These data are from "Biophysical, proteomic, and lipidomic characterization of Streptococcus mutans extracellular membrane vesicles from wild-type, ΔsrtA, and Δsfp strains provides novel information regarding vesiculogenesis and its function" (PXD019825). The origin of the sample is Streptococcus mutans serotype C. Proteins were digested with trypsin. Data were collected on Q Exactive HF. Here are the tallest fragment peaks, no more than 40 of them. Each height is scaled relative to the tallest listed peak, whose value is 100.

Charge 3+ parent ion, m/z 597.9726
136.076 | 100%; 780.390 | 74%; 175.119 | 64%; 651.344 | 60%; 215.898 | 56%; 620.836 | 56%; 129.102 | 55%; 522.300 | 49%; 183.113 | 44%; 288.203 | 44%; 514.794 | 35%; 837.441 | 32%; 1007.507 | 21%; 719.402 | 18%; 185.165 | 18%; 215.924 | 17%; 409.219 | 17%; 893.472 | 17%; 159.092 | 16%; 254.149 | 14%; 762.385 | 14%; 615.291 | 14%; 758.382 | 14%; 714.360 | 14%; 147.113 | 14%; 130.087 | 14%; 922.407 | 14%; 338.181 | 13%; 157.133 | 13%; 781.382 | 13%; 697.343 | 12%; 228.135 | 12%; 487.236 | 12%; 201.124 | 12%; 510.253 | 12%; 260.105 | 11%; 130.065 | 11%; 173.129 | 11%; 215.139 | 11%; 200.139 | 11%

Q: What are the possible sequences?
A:
1) MQNLQVANLEEIAYR (prob. 0.99)

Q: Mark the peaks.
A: 136.076 Imm-Y, 780.390 y6, 175.119 y1, 651.344 y5, 522.300 y4, 1007.507 y8, 409.219 y3, 893.472 y7, 762.385 y6-H2O, 615.291 b5, 714.360 b6, 338.181 y2, 228.135 int. NL, 487.236 b4, 260.105 b2, 200.139 int. NL-CO

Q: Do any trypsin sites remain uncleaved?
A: Zero.

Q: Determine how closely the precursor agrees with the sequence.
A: From the calculated m/z, 597.9734, an error of -1.4 ppm follows.

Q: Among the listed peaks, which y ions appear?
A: y1, y2, y3, y4, y5, y6, y7 and y8.